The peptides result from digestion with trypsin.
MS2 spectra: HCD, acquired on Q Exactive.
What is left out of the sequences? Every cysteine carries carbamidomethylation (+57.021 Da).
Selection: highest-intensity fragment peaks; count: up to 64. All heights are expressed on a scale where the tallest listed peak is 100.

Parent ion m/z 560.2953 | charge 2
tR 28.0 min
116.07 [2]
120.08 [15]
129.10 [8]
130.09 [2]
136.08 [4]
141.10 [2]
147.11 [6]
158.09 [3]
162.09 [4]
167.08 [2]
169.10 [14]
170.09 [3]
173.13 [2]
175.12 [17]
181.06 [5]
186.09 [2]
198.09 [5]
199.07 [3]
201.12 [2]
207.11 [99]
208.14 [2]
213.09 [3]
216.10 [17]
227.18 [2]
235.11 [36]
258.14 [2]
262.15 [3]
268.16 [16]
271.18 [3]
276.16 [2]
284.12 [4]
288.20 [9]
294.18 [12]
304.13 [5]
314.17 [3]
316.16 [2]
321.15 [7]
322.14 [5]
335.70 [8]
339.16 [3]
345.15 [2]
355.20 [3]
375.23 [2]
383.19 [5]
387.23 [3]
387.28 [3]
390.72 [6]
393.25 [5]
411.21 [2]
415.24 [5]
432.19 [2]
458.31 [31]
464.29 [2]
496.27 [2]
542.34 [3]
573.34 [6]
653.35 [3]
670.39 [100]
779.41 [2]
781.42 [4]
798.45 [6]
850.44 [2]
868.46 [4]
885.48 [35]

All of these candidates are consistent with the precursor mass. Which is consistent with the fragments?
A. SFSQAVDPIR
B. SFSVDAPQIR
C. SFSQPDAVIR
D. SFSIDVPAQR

SFSQPDAVIR, choice C. Matching b and y ions: 8 for A, 6 for B, 11 for C and 5 for D.

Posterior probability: 99%
Fragment matches:
670.39,y6
207.11,a2
235.11,b2
885.48,y8
458.31,y4
175.12,y1
216.10,internal-SQ
120.08,immonium F
288.20,y2
335.70,y6^2
573.34,y5
798.45,y7
390.72,y7-H2O^2
383.19,internal-PDAV
304.13,b3-H2O
322.14,b3
198.09,internal-SQ-H2O
781.42,y7-NH3
868.46,y8-NH3
284.12,internal-PDA
653.35,y6-NH3
158.09,y1-NH3
271.18,y2-NH3
387.28,y3
213.09,internal-PD
432.19,b4-H2O